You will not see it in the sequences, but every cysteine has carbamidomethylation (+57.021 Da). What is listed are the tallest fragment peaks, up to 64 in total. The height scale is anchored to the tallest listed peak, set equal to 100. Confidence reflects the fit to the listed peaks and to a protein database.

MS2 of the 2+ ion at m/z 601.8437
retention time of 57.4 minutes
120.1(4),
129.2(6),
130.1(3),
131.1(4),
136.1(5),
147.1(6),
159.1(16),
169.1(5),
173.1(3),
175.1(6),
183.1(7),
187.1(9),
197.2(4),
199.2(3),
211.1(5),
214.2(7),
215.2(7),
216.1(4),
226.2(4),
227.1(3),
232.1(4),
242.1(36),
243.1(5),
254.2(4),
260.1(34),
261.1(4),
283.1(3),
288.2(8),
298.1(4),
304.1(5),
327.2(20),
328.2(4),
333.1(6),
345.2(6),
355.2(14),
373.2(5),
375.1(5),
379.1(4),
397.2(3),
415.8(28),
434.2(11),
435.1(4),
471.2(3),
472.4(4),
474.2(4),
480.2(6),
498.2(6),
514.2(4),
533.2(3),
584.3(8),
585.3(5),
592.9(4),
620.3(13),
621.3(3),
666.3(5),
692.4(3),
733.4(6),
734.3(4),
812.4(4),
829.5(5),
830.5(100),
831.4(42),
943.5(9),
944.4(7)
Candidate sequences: {"TGTLPISVTWK": "near certain"}
Mass error: +1.8 ppm
Explained intensity: 62%
Bonds covered: 8 of 10
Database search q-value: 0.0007
Protein: Titin (TTN, Q8WZ42)
Position in protein: 6937-6947
Protein's organism: Homo sapiens
Cleavage: one end was not made by the enzyme
Assignments: 129.2 [y1-H2O]; 131.1 [a2]; 147.1 [y1]; 232.1 [a3]; 242.1 [b3-H2O]; 260.1 [b3]; 333.1 [y2]; 345.2 [a4]; 355.2 [b4-H2O]; 373.2 [b4]; 415.8 [y7^2+]; 434.2 [y3]; 435.1 [y3 M+1]; 533.2 [y4]; 620.3 [y5]; 621.3 [y5 M+1]; 733.4 [y6]; 734.3 [y6 M+1]; 812.4 [y7-H2O]; 830.5 [y7]; 831.4 [y7 M+1]; 943.5 [y8]; 944.4 [y8 M+1]

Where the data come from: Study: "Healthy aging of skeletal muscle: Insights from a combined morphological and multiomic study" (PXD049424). The sample under study is from Homo sapiens. Conditions of this sample: material: skeletal muscle biopsy; clinical group: healthy (no neuromuscular disorder); extract: whole tissue protein lysate, tryptic digest. Digestion was done with trypsin. The spectra come from Orbitrap Fusion Lumos, and fragmentation was by HCD. Expect fragment mass errors of up to 0.5 m/z.